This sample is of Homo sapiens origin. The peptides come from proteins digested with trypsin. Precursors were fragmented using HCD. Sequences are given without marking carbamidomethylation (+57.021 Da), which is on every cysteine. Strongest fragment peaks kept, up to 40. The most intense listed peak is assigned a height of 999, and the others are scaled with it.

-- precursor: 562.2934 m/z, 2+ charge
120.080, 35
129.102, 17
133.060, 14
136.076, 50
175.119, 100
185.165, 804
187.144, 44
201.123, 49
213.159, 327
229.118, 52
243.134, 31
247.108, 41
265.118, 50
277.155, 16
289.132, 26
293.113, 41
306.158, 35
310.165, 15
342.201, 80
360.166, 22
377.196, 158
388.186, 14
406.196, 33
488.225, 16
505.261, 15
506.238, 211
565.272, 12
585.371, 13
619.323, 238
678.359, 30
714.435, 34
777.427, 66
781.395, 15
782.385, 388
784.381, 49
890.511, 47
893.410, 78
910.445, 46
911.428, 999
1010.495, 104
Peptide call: LVEYLQ[Deamidated]AMR
Confidence: 0.99
Formula: C50H82N12O15S
Monoisotopic mass: 1122.5743 Da
Protein: Gamma-tubulin complex component 5 (TUBGCP5, Q96RT8)
Taxon: Homo sapiens
Fragment ions: 911.428 y7, 185.165 a2, 782.385 y6, 213.159 b2, 619.323 y5, 506.238 y4, 377.196 y3, 1010.495 y8, 175.119 y1, 342.201 b3, 893.410 y7-H2O, 229.118 internal-VE, 136.076 imm. Y, 265.118 internal-EY-CO, 201.123 internal-VE-CO, 293.113 internal-EY, 306.158 y2, 406.196 internal-EYL, 243.134 internal-LQ[Deamidated], 289.132 y2-NH3, 360.166 y3-NH3, 488.225 y4-H2O, 277.155 internal-YL, 505.261 b4, 310.165 y5++, 388.186 internal-EYL-H2O